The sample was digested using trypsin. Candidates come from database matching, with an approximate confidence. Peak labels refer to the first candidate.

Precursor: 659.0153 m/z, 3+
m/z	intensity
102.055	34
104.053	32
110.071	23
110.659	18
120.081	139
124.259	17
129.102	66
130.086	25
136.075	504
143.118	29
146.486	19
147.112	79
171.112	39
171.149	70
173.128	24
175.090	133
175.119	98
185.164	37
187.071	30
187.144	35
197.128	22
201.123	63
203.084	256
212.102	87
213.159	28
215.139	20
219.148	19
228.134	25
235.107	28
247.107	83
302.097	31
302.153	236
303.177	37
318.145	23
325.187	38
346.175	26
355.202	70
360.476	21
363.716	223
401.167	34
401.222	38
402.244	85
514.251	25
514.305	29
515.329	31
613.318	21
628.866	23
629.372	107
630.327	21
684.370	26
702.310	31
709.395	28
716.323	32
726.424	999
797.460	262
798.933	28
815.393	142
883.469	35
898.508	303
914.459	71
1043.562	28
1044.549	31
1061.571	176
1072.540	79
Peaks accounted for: 175.119: y1 | 303.177: y2 | 402.244: y3 | 515.329: y4 | 629.372: y5 | 726.424: y6 | 363.716: y6++ | 797.460: y7 | 898.508: y8 | 1061.571: y9 | 203.084: b2 | 302.153: b3 | 401.222: b4 | 514.305: b5 | 815.393: b8 | 914.459: b9 | 709.395: y6-NH3 | 355.202: y6-NH3++ | 1043.562: y9-H2O | 1044.549: y9-NH3 | 175.090: a2 | 143.118: int AV-CO | 171.112: int AV | 185.164: int VL-CO | 187.071: int GE | 212.102: int PN | 213.159: int VL | 228.134: int NI | 302.097: int DGE | 325.187: int PNI | 401.167: int DGEV | 102.055: immonium E | 104.053: immonium M | 136.075: immonium Y
Hits:
1. MAVVLDGEVYTAPNIVQR (99%)
Molecular formula: C87H143N23O27S
Error: -0.2 ppm
Backbone bonds with an ion: 14 of 17
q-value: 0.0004